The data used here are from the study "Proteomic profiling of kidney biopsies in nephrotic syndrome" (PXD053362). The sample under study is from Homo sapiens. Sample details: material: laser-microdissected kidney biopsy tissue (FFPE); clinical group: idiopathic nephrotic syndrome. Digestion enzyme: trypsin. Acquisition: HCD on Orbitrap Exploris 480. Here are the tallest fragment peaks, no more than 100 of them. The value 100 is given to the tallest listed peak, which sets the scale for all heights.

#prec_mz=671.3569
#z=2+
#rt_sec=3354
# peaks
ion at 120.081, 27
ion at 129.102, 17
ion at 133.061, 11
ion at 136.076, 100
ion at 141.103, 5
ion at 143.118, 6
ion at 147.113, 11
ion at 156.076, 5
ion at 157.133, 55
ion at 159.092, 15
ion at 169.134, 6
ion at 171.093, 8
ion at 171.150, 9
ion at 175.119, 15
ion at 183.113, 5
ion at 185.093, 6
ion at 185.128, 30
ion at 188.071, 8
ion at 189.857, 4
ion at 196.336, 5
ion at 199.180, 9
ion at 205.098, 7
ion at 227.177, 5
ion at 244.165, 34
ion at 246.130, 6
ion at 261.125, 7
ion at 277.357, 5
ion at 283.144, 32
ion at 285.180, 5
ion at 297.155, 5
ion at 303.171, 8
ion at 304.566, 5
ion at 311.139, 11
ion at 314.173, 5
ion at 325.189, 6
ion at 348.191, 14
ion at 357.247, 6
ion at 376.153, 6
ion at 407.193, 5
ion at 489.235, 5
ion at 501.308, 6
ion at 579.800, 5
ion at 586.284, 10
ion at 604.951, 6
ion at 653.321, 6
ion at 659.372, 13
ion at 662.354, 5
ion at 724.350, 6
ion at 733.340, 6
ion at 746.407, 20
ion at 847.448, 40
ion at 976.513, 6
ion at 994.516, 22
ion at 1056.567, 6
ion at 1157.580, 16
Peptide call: AIYFTSGTSGLPK
Reliability: 0.99
Elemental formula: C62H96N14O19
Theoretical neutral mass: 1340.6976 Da
Precursor error: +1.2 ppm
Share of listed intensity explained: 66%
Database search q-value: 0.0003
Cleavage: one end was not made by the enzyme
Order taken from the database: A1-I2, G7-T8, S9-G10
Peak assignments: 147.113 (y1), 244.165 (y2), 357.247 (y3), 501.308 (y5), 659.372 (y7), 746.407 (y8), 847.448 (y9), 994.516 (y10), 1157.580 (y11), 185.128 (b2), 348.191 (b3), 129.102 (y1-H2O), 976.513 (y10-H2O), 157.133 (a2), 662.354 (p-H2O++), 283.144 (internal-YF-CO), 311.139 (internal-YF), 120.081 (imm F), 136.076 (imm Y)